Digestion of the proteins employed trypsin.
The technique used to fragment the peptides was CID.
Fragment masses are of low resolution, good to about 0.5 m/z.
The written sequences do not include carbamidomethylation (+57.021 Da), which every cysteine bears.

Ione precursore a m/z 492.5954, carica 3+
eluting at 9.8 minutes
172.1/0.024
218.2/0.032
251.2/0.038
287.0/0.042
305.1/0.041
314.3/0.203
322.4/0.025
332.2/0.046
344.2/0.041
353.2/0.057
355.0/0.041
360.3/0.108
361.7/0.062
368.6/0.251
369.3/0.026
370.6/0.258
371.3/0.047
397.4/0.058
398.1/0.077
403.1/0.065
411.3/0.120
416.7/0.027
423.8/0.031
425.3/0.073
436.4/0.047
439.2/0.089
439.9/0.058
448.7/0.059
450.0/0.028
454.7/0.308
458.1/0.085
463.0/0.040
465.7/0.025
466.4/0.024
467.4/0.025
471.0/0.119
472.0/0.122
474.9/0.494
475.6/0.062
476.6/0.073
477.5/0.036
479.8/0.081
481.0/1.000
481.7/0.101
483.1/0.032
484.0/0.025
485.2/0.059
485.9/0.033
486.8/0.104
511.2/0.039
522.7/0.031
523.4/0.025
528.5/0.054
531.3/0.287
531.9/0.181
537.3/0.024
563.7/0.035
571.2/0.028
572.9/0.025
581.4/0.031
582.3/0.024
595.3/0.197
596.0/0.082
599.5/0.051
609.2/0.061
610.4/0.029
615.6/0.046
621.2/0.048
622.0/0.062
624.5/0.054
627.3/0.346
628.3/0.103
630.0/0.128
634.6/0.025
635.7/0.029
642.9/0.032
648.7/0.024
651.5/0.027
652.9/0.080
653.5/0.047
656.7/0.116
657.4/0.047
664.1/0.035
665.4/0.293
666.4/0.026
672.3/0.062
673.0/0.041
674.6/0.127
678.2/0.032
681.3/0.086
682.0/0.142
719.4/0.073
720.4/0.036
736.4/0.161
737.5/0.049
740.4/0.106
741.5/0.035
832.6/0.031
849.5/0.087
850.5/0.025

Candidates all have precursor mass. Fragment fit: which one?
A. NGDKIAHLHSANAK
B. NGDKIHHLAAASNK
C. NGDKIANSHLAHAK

A
Matched b and y ions by option: 25 for A, 11 for B and 14 for C.

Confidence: 0.99
Interpreted peaks: 474.9: y9^2, 627.3: y6, 454.7: y13^3, 665.4: b13^2, 531.3: y10^2, 370.6: y7^2, 368.6: b7^2, 314.3: y6^2 or y3-H2O, 595.3: y11^2, 736.4: b7, 630.0: b12^2, 740.4: y7, 486.8: prec-H2O^3, 628.3: y6 M+1, 439.2: y8^2, 849.5: b8, 681.3: y13^2, 403.1: y4, 737.5: b7 M+1, 332.2: y3, 287.0: b3, 741.5: y7 M+1, 850.5: b8 M+1, 172.1: b2